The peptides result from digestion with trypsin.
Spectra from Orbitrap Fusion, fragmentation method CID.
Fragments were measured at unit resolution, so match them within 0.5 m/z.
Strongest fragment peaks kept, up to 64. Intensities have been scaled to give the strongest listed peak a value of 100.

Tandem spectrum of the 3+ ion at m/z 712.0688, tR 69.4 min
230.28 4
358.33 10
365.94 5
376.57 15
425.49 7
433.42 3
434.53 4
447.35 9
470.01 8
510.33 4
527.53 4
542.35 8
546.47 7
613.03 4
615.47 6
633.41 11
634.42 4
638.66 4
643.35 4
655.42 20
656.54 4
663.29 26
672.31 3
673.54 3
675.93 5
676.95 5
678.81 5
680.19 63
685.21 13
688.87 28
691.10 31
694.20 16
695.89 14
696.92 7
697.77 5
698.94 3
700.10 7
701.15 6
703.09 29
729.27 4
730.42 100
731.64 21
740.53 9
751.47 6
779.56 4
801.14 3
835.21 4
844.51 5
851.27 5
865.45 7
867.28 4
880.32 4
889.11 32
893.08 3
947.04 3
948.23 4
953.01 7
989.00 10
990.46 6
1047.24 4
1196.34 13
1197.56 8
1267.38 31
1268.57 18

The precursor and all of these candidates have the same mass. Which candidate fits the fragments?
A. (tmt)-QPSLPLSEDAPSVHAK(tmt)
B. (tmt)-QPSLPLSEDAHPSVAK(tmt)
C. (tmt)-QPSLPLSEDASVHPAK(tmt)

Choose B, (tmt)-QPSLPLSEDAHPSVAK(tmt). b and y ions that find a matching peak: 17 for A, 23 for B and 17 for C.

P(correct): 0.99
Annotation: {"y5": 730.42, "y15^2": 889.11, "b11^2": 703.09, "b4": 655.42, "y1 or b5^2": 376.57, "y4": 633.41, "b1 or y1-H2O": 358.33, "y2": 447.35, "y12^2": 740.53, "b3": 542.35, "y7^2": 470.01, "y3": 546.47, "b6": 865.45, "b12^2": 751.47, "y4-H2O": 615.47, "y5^2": 365.94, "b14^2": 844.51, "b4 13C": 656.54, "y8^2": 527.53}